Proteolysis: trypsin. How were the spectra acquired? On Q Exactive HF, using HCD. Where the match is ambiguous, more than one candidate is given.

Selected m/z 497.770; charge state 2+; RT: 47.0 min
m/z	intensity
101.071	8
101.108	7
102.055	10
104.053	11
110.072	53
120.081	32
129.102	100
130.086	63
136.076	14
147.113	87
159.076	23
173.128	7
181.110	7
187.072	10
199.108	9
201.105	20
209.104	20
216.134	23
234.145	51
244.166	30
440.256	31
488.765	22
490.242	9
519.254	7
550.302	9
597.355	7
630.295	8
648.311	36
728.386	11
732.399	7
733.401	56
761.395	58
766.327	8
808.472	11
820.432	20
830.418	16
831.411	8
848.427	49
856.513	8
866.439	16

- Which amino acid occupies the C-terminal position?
  K, that is, lysine.

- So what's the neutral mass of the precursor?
  993.525 Da, i.e. (m/z − 1.00728) × 2.

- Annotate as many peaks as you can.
  147.11 y1 +K | 234.15 y2 +S | 808.47 y7 | 440.26 y8^2 +A | 187.07 b2 +DA | 490.24 b4 +FR | 648.31 b6 +AS | 761.40 b7 +L | 848.43 b8 +S | 129.10 y1-H2O | 130.09 y1-NH3 | 216.13 y2-H2O | 630.30 b6-H2O | 830.42 b8-H2O | 159.08 a2 | 733.40 a7 | 820.43 a8 | 488.77 precursor-H2O^2 | 101.11 Imm-K | 120.08 Imm-F

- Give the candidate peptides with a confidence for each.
  DAFRASLSK (prob. 0.99)

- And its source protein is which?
  Phosphoglycerate kinase 1 (Pgk1, P09411), residues 148 to 156.

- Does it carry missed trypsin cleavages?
  Count: 1. Location: after R4.

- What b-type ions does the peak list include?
  b2, b4, b6, b7 and b8.